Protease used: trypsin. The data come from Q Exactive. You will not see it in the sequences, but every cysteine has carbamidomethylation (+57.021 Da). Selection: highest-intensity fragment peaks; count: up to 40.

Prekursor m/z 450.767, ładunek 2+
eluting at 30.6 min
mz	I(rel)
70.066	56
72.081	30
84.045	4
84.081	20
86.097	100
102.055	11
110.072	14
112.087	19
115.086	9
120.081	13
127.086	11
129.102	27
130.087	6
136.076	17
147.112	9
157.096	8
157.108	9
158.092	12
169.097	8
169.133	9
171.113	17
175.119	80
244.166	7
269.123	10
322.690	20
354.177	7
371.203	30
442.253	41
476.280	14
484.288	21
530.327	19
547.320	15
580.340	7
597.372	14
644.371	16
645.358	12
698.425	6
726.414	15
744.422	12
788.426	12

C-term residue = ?
Arginine, written R.

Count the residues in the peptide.
Length: 7 residues.

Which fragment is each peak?
y1 +R = 175.12 | y4 +ILE = 530.33 | y5 +D = 645.36 | y6 +V = 744.42 | b3 +RVD = 371.20 | b4 +I = 484.29 | b5 +L = 597.37 | b6 +E = 726.41 | y1-H2O = 157.11 | y1-NH3 = 158.09 | b3-NH3 = 354.18 | b5-NH3 = 580.34 | precursor-NH3++ = 442.25 | Imm-V = 72.08 | Imm-E-H2O = 84.05 | Imm-L/I = 86.10 | Imm-E = 102.06 | Imm-R-NH3 = 112.09

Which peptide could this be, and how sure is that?
1. RVDILER: 0.99
Probable second peptide in the scan: LGSPALTSR (2+, m/z 451.26): b2 = 171.11 | y4 = 476.28 | y5 = 547.32 | y6 = 644.37 | y8 = 788.43